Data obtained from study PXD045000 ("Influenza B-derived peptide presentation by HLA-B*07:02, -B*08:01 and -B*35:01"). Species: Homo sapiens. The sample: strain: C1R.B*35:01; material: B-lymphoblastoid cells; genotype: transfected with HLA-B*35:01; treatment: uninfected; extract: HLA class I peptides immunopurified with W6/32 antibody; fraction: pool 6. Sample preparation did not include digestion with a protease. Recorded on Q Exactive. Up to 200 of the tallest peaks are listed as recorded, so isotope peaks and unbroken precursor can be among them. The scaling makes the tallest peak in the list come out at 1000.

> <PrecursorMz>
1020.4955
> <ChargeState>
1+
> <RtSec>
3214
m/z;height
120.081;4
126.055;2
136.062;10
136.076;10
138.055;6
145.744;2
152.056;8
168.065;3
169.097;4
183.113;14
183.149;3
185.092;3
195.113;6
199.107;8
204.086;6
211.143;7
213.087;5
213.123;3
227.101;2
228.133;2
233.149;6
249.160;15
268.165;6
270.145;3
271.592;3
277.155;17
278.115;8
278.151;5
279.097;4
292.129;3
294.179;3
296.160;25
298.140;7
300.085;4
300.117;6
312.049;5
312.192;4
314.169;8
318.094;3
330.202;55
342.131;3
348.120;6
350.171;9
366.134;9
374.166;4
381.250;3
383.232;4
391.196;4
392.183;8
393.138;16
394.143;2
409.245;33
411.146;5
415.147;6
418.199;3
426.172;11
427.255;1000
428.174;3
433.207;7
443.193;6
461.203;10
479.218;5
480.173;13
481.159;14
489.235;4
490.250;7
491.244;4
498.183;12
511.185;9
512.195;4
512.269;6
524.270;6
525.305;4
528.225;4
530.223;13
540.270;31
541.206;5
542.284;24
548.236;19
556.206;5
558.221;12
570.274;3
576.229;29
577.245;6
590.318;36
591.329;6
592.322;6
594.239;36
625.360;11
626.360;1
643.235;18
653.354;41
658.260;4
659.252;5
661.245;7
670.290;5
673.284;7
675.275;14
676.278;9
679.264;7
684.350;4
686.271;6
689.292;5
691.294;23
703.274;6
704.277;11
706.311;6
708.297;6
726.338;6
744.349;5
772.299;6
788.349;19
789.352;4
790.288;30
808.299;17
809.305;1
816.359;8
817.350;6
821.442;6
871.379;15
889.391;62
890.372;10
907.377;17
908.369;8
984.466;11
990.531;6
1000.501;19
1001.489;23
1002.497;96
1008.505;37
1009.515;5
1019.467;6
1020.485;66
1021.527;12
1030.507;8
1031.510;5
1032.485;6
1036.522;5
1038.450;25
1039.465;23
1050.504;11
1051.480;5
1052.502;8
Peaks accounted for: 233.15 -> y2 +TL | 330.20 -> y3 +P | 427.26 -> y4 +P | 542.28 -> y5 +D | 744.35 -> y7 +DS | 277.16 -> b2 +LY | 392.18 -> b3 +D | 479.22 -> b4 +S | 594.24 -> b5 +D | 691.29 -> b6 +P | 788.35 -> b7 +P | 889.39 -> b8 +T | 312.19 -> y3-18 | 409.25 -> y4-18 | 524.27 -> y5-18 | 726.34 -> y7-18 | 461.20 -> b4-18 | 576.23 -> b5-18 | 673.28 -> b6-18 | 871.38 -> b8-18 | 249.16 -> a2 | 1020.49 -> prec | 185.09 -> internal DP-28 | 195.11 -> internal PP | 199.11 -> internal PT | 213.09 -> internal DP | 278.15 -> internal PPT-18 | 279.10 -> internal YD | 296.16 -> internal PPT | 300.09 -> internal DSD-18 | 300.12 -> internal SDP | 318.09 -> internal DSD | 415.15 -> internal DSDP | 481.16 -> internal YDSD | 136.08 -> imm Y | 789.35 -> b7 13C
Ranked matches:
* LYDSDPPTL - 99%
Modifications: none; Molecular formula: C46H69N9O17; Share of listed intensity explained: 61%; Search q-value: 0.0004; From protein: Protein SAAL1 (SAAL1, Q96ER3); Position in protein: 145-153; Species: Homo sapiens